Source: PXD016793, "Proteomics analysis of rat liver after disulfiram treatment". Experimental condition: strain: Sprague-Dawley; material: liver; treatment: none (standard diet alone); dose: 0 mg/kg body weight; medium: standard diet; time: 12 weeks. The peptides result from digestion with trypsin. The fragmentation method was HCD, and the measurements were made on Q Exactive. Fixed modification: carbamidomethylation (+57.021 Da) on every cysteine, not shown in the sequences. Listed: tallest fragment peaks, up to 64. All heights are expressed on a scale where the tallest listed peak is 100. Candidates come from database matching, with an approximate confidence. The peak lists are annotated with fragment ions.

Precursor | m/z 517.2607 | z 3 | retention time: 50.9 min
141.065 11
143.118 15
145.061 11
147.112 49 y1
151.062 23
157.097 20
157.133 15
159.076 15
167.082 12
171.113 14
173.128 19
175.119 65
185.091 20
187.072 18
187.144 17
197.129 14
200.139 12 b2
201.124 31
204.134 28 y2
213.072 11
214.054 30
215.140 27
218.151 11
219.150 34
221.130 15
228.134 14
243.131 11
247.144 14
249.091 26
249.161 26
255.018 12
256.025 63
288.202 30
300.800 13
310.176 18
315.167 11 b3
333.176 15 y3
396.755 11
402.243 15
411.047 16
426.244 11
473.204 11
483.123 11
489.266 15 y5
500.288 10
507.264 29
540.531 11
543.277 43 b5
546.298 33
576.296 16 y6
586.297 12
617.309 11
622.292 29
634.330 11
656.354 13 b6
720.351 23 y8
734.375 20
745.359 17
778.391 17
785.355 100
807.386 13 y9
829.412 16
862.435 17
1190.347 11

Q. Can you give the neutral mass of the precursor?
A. That works out to 1548.760 Da: (m/z − 1.00728) × 3.

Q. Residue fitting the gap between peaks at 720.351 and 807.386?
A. The gap comes to 87.035. The residue that fits is serine (S), residue mass 87.032.

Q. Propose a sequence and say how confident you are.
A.
* KADIDLSSGSSGVEGK (0.99)

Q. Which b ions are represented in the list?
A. b2, b3, b5 and b6.

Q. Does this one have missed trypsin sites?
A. 1, on the C-terminal side of K1.